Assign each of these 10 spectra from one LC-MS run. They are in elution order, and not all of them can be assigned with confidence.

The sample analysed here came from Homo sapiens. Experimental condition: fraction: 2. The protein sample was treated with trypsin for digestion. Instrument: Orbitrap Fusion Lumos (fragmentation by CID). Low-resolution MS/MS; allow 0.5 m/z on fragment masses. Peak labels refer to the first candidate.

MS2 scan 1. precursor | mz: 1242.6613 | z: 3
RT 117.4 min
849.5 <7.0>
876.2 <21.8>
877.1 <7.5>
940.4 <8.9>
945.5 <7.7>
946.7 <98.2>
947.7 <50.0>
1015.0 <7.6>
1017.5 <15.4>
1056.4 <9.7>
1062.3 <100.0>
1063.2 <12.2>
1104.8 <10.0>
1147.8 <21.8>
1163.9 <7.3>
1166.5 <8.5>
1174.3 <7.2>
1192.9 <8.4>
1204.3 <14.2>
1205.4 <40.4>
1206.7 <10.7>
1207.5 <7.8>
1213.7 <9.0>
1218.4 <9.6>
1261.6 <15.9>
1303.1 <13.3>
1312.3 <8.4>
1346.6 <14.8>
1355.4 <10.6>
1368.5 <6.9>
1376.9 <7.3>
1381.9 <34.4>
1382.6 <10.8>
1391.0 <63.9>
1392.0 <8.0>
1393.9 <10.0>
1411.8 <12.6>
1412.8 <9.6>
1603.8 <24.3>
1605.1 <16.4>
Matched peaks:
- 1062.3: b(18)++
- 946.7: y(7)
- 1391.0: b(25)++
- 947.7: y(7) 13C
- 1205.4: y(10)
- 1381.9: b(25)-H2O++
- 1603.8: y(14)
- 876.2: b(14)++
- 1147.8: b(20)++
- 1261.6: b(22)++
- 1017.5: y(8)
- 1411.8: b(11)
- 1355.4: b(24)++
- 1104.8: y(9)
- 1393.9: y(24)++
- 1412.8: b(11) 13C
- 940.4: b(8)
- 849.5: y(6)
Top candidate: [TMT6plex]-FSGFGSGAGGK[TMT6plex]PLEGLSN[Deamidated]GNNITSAPPFASAK[TMT6plex] (confidence 0.75)

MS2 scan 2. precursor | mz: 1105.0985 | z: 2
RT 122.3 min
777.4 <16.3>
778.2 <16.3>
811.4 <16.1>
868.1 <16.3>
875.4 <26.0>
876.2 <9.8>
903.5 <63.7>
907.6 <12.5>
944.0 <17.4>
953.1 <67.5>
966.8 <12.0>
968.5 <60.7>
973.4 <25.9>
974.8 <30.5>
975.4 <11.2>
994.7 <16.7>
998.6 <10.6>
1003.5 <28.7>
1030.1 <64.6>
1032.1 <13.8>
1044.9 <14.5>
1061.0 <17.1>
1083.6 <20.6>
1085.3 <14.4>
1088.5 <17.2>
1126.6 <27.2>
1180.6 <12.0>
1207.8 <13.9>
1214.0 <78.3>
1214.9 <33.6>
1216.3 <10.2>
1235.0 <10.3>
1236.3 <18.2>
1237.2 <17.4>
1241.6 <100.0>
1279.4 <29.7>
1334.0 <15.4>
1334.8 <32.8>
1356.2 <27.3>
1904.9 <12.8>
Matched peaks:
- 1241.6: b(10)
- 968.5: y(10)
- 1126.6: b(9)
- 1083.6: y(11)
- 1904.9: b(17)
- 998.6: b(8)
Top candidate: [TMT6plex]-ILEVGGSLQDPPGELAVTAN (confidence 0.60)

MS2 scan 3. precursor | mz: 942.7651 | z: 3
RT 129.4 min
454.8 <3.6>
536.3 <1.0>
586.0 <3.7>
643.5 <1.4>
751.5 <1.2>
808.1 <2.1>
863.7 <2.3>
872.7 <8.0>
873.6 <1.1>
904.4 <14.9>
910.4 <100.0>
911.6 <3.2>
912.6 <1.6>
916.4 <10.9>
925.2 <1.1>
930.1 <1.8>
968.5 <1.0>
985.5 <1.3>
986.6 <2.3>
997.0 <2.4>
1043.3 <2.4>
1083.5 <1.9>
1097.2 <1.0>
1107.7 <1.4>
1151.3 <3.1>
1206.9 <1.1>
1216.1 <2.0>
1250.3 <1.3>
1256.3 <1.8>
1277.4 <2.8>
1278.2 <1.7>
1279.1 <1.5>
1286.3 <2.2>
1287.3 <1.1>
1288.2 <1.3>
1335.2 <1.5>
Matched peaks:
- 910.4: prec-H3PO4+++
- 872.7: y(12)++
- 586.0: y(7)++
- 454.8: y(5)++
- 1043.3: y(15)++
- 986.6: y(14)++
- 808.1: y(11)++
Top candidate: [TMT6plex]-SES[Phospho]ELIDELSEDFDRSEC[Carbamidomethyl]K[TMT6plex] (confidence 0.60); alternatively [TMT6plex]-S[Phospho]ESELIDELSEDFDRSEC[Carbamidomethyl]K[TMT6plex] (confidence 0.35)

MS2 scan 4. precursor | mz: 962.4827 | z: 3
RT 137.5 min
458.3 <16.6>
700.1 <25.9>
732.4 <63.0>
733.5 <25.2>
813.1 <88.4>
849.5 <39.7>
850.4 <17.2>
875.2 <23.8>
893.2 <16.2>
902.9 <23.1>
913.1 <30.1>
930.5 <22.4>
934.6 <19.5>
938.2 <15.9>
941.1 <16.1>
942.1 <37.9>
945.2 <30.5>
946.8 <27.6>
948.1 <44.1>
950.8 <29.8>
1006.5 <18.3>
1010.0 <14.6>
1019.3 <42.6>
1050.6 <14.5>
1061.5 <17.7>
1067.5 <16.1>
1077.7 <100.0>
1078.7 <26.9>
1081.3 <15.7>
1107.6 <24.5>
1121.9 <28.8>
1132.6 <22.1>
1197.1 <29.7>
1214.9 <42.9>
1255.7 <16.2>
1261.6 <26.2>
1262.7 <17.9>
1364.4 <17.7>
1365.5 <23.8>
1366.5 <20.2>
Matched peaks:
- 1077.7: b(17)++
- 813.1: y(12)++
- 732.4: y(4)
- 1214.9: y(19)++
- 1019.3: y(16)++
- 849.5: b(5)
- 913.1: y(14)++
- 946.8: b(15)++
- 1261.6: b(9)
- 733.5: y(4) 13C
- 902.9: b(14)++
- 930.5: b(6)-H2O
- 1132.6: b(8)
- 1262.7: b(9) 13C
- 1061.5: b(7)
- 850.4: b(5) 13C
- 458.3: b(2)
- 1255.7: b(20)++
- 1067.5: y(17)-H2O++
- 1010.0: y(16)-H2O++
Top candidate: [TMT6plex]-IDFEDVIAEPEGTHSFDGIWK[TMT6plex] and a sodium ion in place of a proton (+21.982 Da), position not fixed by the fragments (confidence 0.90)

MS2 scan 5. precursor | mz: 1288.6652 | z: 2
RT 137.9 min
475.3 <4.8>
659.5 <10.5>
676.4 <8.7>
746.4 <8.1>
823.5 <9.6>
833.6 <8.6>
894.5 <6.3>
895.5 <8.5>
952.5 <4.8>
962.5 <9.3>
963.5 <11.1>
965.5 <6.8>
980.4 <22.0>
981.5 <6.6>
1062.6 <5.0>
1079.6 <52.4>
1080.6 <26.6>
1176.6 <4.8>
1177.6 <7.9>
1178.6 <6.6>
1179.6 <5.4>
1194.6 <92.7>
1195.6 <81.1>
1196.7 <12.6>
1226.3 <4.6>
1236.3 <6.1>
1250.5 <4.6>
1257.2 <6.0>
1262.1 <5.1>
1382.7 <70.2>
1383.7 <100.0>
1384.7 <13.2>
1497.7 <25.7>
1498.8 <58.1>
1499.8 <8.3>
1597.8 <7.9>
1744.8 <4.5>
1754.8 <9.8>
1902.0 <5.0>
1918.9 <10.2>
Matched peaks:
- 1194.6: b(9)
- 1195.6: b(9) 13C
- 1382.7: y(11)
- 1079.6: y(8) or b(8)
- 1497.7: y(12) or b(12)
- 980.4: b(7)
- 963.5: b(7)-NH3
- 659.5: b(4)
- 823.5: y(5)
- 962.5: b(7)-H2O
- 676.4: y(4)
- 833.6: b(6)
- 746.4: b(5)
- 1177.6: b(9)-NH3
- 965.5: y(7)
- 981.5: b(7) 13C
- 894.5: y(6)
- 952.5: a(7)
- 475.3: b(2)
- 1176.6: b(9)-H2O
Top candidate: [TMT6plex]-MNLASSFVN[Deamidated]GFVNAAFGQDK[TMT6plex] (confidence 0.80); alternatively [TMT6plex]-MNLASSFVNGFVN[Deamidated]AAFGQDK[TMT6plex] (confidence 0.10)

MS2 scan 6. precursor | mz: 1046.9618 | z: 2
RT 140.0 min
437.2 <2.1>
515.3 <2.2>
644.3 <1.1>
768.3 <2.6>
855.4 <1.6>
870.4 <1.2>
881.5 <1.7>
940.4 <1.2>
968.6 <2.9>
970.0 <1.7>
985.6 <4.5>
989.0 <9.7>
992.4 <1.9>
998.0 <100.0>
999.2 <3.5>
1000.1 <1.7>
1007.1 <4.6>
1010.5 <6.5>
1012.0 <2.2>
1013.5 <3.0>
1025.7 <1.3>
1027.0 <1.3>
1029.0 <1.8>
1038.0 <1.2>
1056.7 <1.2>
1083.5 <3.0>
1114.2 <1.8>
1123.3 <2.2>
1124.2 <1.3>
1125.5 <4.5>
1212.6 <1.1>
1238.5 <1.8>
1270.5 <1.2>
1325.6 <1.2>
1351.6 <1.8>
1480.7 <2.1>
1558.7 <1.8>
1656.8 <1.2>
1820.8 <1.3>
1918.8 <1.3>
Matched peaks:
- 998.0: prec-H3PO4++
- 1010.5: y(8)
- 1125.5: y(9)
- 985.6: b(7)-H3PO4
- 1083.5: b(7)
- 968.6: b(6)
- 768.3: y(6)
- 515.3: b(3)-H3PO4
- 1480.7: y(12)
- 437.2: y(3)
- 992.4: y(8)-H2O
- 1558.7: b(12)-H3PO4
- 855.4: b(5)
- 1820.8: b(14)-H3PO4
- 1918.8: b(14)
- 1656.8: b(12)
- 1325.6: b(9)
- 870.4: b(6)-H3PO4
- 1212.6: b(8)
- 644.3: b(4)-H3PO4
Top candidate: [TMT6plex]-SES[Phospho]ELIDELSEDFDR (confidence 0.60); alternatively [TMT6plex]-S[Phospho]ESELIDELSEDFDR (confidence 0.35)

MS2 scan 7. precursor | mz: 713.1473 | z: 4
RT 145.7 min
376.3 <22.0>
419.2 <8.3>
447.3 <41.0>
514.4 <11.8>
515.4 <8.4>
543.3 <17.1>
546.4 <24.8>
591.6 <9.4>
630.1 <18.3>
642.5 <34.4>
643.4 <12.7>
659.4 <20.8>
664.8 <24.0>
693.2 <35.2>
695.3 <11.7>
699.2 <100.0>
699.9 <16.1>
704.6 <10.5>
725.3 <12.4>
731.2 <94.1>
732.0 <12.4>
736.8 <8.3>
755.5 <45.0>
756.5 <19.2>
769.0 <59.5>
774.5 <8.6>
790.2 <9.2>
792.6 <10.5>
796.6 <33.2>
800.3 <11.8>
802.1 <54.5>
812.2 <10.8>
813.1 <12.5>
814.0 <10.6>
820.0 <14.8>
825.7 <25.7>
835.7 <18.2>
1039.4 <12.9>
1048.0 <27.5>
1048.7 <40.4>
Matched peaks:
- 769.0: b(13)++
- 755.5: b(5)
- 447.3: y(2)
- 693.2: y(11)++
- 642.5: b(4)
- 1048.0: y(18)++
- 546.4: y(3)
- 376.3: y(1)
- 659.4: y(4)
- 835.7: y(14)++
- 543.3: b(3)
- 643.4: b(4) 13C
- 774.5: y(5)
Top candidate: [TMT6plex]-SLLVIPNTLAVNAAQDSTDLVAK[TMT6plex] with a calcium ion in place of two protons (+37.947 Da) (unlocalised) (confidence 0.90)

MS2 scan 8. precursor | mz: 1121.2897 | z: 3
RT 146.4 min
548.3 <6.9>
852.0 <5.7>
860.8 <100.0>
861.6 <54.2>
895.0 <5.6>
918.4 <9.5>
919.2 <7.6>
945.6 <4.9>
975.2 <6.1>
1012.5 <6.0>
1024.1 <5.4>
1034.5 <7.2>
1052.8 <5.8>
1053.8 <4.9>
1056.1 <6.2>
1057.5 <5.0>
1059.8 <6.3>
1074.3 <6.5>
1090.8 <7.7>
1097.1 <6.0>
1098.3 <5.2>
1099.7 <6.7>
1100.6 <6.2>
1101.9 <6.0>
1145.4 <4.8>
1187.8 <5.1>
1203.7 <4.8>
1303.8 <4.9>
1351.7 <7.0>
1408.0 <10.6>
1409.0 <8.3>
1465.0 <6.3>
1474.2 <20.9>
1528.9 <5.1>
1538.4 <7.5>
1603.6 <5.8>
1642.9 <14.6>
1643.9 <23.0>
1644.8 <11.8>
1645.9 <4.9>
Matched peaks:
- 860.8: y(13)++
- 1642.9: b(14)
- 1408.0: y(24)++
- 918.4: y(14)++
- 548.3: b(3)
- 1099.7: y(7)-NH3
- 1052.8: y(17)++
- 1024.1: y(16)++
- 1528.9: b(25)-H2O++
- 1203.7: y(8)
Top candidate: [TMT6plex]-GFNPVTVNSLGVLN[Deamidated]GAQLFSLNK[TMT6plex]DELR (confidence 0.80)

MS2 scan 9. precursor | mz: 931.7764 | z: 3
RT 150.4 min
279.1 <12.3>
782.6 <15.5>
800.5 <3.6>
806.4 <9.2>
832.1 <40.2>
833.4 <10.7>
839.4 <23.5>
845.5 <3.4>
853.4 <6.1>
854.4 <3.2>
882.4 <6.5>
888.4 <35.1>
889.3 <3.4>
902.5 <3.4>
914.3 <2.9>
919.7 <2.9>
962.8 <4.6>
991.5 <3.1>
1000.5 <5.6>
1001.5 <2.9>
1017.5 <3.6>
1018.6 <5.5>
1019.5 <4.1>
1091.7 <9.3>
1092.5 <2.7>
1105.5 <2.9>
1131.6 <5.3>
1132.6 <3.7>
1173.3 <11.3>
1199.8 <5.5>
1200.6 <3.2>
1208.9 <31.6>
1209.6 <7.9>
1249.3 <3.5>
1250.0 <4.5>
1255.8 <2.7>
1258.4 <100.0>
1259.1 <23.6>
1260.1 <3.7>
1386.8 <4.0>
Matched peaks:
- 1258.4: b(20)++
- 832.1: b(13)++
- 1208.9: b(19)++
- 782.6: b(12)++
- 279.1: y(2)
- 1173.3: b(18)++
- 1091.7: b(17)++
- 1131.6: y(9)
- 1132.6: y(9) 13C
- 1249.3: b(20)-H2O++
- 991.5: b(7)
- 1105.5: b(8)
Top candidate: [TMT6plex]-LM[Oxidation]GSLDENSDQQVDFQEYAVFL (confidence 0.60)

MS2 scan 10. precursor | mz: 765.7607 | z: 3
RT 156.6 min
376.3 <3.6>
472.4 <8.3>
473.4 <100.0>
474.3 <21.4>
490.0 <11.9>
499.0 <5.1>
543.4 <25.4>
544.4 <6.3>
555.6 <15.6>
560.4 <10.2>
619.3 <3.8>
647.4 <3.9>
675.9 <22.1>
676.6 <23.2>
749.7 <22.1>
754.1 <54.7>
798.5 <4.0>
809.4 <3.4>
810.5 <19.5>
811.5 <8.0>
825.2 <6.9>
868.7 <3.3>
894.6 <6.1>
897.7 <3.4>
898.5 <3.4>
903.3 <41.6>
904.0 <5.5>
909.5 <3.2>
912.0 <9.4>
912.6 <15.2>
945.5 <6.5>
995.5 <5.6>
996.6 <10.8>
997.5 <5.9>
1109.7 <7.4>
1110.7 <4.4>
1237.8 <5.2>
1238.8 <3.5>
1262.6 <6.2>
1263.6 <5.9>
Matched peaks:
- 473.4: y(2)
- 903.3: b(15)-H2O++
- 543.4: b(3)
- 675.9: b(11)++
- 749.7: b(12)++
- 474.3: y(2) 13C
- 810.5: b(6)
- 555.6: b(9)++
- 912.6: y(15)++
- 490.0: b(8)-H2O++
- 996.6: b(8)
- 560.4: y(3)
- 912.0: b(15)++
- 472.4: b(2)
- 811.5: b(6) 13C
- 1109.7: b(9)
- 945.5: y(6)
- 544.4: b(3) 13C
- 997.5: b(8) 13C
- 1237.8: b(10)
- 499.0: b(8)++
- 1110.7: b(9) 13C
- 798.5: y(5)
- 647.4: y(4)
- 619.3: b(10)++
- 376.3: y(1)
- 1238.8: b(10) 13C
- 897.7: b(7)
Top candidate: [TMT6plex]-ELAPAVSVLQLFC[Trioxidation]SSPK[TMT6plex] (confidence 0.90)
Backbone bonds with an ion: 13 of 16